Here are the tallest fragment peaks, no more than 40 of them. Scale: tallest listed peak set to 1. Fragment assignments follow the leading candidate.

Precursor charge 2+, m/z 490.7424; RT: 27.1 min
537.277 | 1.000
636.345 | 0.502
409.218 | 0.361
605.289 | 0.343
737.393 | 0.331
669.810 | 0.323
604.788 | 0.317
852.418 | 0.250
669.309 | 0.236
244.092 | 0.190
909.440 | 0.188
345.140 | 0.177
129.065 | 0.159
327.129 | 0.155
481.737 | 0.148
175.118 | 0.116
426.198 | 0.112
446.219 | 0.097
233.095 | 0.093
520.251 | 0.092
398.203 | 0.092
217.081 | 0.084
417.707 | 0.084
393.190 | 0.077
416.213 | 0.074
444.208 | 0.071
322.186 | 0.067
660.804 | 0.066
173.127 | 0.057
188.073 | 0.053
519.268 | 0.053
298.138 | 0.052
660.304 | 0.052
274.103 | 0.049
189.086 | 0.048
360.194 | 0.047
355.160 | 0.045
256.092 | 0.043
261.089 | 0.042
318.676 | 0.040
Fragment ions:
y4 537.28
y5 636.35
y3 409.22
y6 737.39
y7 852.42
b3 244.09
y8 909.44
b4 345.14
b2 129.07
b4-H2O 327.13
precursor-H2O++ 481.74
y1 175.12
b5-H2O 426.20
y8-H2O++ 446.22
y4-NH3 520.25
DT internal 217.08
y7-H2O++ 417.71
a5 416.21
b5 444.21
y2 322.19
y4-H2O 519.27
GDT internal 274.10
DT-CO internal 189.09
y6-H2O++ 360.19
GDT-H2O internal 256.09
y5++ 318.68
Shortlist:
1. AGDTVQSFR 99%
Chemical formula: C41H65N13O15
Precursor mass error: -2.1 ppm
Matched intensity: 71%
Bond coverage: 8 of 8
Measured neutral mass: 979.470 Da

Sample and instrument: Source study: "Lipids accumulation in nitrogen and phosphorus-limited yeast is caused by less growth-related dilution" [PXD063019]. Species listed for the study: Yarrowia lipolytica and Rhodotorula toruloides. Experimental condition: strain: IFO0880; material: cells; method: label-free data-dependent acquisition, Orbitrap Fusion Lumos. Proteolytic enzyme: trypsin. Dissociation method: HCD.